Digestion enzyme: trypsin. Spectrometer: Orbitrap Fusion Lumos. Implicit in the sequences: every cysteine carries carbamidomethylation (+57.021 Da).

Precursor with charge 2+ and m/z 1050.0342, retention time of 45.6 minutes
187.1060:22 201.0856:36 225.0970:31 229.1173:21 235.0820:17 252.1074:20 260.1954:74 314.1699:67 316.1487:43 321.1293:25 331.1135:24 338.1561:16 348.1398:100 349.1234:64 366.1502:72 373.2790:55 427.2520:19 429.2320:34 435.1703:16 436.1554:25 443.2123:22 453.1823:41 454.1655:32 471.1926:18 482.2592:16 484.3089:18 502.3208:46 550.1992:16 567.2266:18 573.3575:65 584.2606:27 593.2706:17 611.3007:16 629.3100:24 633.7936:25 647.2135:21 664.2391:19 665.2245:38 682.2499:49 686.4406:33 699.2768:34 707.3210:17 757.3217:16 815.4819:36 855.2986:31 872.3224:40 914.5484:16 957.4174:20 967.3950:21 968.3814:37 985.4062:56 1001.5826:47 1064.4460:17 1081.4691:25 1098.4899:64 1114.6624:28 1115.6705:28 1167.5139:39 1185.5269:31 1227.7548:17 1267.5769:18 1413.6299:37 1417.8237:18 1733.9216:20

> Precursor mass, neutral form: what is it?
Take the m/z, subtract 1.00728, multiply what remains by 2, and you get 2098.054 Da.

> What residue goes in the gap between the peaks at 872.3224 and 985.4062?
Delta = 113.0838; match: leucine or isoleucine (L/I) (residue mass 113.0841).

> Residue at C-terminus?
That is lysine (K).

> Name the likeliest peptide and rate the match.
NNHSNDW(kyn)LLSVEIAELLK
Probability: 90%
Lower-ranked matches: none

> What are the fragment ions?
| m/z | ion |
|---|---|
| 260.20 | y2 +LK |
| 373.28 | y3 +L |
| 502.32 | y4 +E |
| 573.36 | y5 +A |
| 686.44 | y6 +I |
| 815.48 | y7 +E |
| 914.55 | y8 +V |
| 1001.58 | y9 +S |
| 1114.66 | y10 +L |
| 1227.75 | y11 +L |
| 1417.82 | y12 +W(kyn) |
| 1733.92 | y15 +SND |
| 366.15 | b3 +NNH |
| 453.18 | b4 +S |
| 567.23 | b5 +N |
| 682.25 | b6 +D |
| 872.32 | b7 +W(kyn) |
| 985.41 | b8 +L |
| 1098.49 | b9 +L |
| 1185.53 | b10 +S |
| 593.27 | b10(2+) |
| 1413.63 | b12 +VE |
| 707.32 | b12(2+) |
| 484.31 | y4-H2O |
| 348.14 | b3-H2O |
| 349.12 | b3-NH3 |
| 435.17 | b4-H2O |
| 436.16 | b4-NH3 |
| 550.20 | b5-NH3 |
| 664.24 | b6-H2O |
| 665.22 | b6-NH3 |
| 855.30 | b7-NH3 |
| 967.40 | b8-H2O |
| 968.38 | b8-NH3 |
| 1081.47 | b9-NH3 |
| 1167.51 | b10-H2O |
| 584.26 | b10-H2O(2+) |
| 633.79 | b11-H2O(2+) |
| 338.16 | a3 |
| 957.42 | a8 |
| 187.11 | int SV |
| 201.09 | int AE |
| 225.10 | int HS |
| 229.12 | int VE |
| 252.11 | int NH |
| 314.17 | int EIA |
| 316.15 | int SVE |
| 427.25 | int IAEL |
| 429.23 | int LSVE |
| 443.21 | int EIAE |
| 454.17 | int HSND |
| 1115.67 | y10 iso1 |

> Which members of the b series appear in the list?
b3, b4, b5, b6, b7, b8, b9, b10 and b12.

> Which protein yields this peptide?
Aromatic amino acid hydroxylase (Fjoh_1902, A5FIM7), residues 526 to 543.

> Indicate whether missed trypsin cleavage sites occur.
Missed cleavages: none.